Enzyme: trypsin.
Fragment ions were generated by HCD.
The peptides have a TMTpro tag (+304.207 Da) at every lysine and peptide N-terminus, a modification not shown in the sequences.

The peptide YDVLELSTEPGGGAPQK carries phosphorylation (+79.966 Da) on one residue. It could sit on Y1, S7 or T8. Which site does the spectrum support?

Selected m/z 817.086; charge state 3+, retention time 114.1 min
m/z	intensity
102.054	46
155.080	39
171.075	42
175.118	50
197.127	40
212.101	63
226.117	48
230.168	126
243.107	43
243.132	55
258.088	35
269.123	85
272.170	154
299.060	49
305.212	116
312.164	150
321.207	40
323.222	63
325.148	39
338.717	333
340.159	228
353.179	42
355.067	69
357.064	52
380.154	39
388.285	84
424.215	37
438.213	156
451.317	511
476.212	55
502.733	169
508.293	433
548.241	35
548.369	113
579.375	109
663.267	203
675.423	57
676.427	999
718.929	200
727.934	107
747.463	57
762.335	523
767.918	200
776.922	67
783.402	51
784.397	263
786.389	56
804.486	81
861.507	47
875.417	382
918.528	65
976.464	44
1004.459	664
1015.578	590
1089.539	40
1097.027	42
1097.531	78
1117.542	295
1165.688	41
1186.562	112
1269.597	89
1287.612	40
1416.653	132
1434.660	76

Agreement with b3 at 762.335, b4 at 875.417 and b5 at 1004.459 is found for Y1 but not for S7. On the basis of b3 at 762.335, b4 at 875.417 and b5 at 1004.459, the site that fits is Y1, not T8. The location is Y1: Y(+79.97)DVLELSTEPGGGAPQK.

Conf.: 0.99
Ions assigned: 102.054 immonium E; 155.080 internal PG; 212.101 internal PGG; 226.117 internal PQ; 243.107 internal GGGA; 243.132 internal LE; 269.123 internal PGGG; 305.212 intact tag; 338.717 y3^2; 340.159 internal PGGGA; 451.317 y1; 508.293 y8^2; 548.241 b1; 579.375 y2; 663.267 b2; 676.427 y3; 747.463 y4; 762.335 b3; 804.486 y5; 861.507 y6; 875.417 b4; 918.528 y7; 976.464 a5; 1004.459 b5; 1015.578 y8; 1117.542 b6; 1186.562 b7-H2O; 1287.612 b8-H2O; 1416.653 b9-H2O; 1434.660 b9